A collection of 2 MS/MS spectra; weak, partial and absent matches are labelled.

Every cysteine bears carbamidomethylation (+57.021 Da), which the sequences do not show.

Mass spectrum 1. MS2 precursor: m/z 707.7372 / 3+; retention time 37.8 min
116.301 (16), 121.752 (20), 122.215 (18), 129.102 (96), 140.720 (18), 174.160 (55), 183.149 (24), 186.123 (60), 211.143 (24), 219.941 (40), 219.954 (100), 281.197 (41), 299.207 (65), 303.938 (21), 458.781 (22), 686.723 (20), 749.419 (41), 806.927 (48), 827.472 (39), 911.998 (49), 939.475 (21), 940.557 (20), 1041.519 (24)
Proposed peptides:
- GKLPIN(deam)SEVEILGIREPQK 90%
Calculated monoisotopic mass: 2120.1841 Da
Intensity explained: 58%
Backbone bonds with an ion: 6 of 18
Order taken from the database: G1-K2, P4-I5, S7-I11, G13-K19
Annotated peaks:
116.301 16 ?
121.752 20 ?
122.215 18 ?
129.102 96 y1-H2O
140.720 18 ?
174.160 55 ?
183.149 24 int. LP-CO
186.123 60 b2
211.143 24 int. LP
219.941 40 ?
219.954 100 ?
281.197 41 b3-H2O
299.207 65 b3
303.938 21 ?
458.781 22 ?
686.723 20 ?
749.419 41 y13++
806.927 48 y14++
827.472 39 y7
911.998 49 y16++
939.475 21 ?
940.557 20 y8
1041.519 24 ?

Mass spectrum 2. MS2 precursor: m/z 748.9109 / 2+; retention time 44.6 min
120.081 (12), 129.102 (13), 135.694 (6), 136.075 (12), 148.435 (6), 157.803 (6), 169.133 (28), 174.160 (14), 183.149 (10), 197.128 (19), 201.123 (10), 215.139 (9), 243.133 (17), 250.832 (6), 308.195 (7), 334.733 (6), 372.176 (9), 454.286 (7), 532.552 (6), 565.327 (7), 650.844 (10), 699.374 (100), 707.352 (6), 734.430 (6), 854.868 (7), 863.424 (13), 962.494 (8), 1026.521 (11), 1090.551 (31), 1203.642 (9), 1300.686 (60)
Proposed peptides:
- VPPLGAVFLRPSQ(deam)D 80%
- anything else 20%
Annotated peaks:
120.081 12 imm(F)
129.102 13 ?
135.694 6 ?
136.075 12 ?
148.435 6 ?
157.803 6 ?
169.133 28 a2
174.160 14 ?
183.149 10 ?
197.128 19 b2
201.123 10 ?
215.139 9 ?
243.133 17 ?
250.832 6 ?
308.195 7 int. PPL
334.733 6 ?
372.176 9 ?
454.286 7 ?
532.552 6 ?
565.327 7 ?
650.844 10 y12++
699.374 100 y13++
707.352 6 ?
734.430 6 ?
854.868 7 ?
863.424 13 y7
962.494 8 y8
1026.521 11 ?
1090.551 31 y10
1203.642 9 y11
1300.686 60 y12

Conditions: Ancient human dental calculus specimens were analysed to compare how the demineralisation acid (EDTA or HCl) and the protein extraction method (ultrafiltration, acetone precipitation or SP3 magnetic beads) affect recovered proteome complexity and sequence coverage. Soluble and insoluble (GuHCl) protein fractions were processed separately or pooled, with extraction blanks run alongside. Sample conditions: organism: Homo sapiens; material: ancient dental calculus. The enzyme used for digestion was trypsin.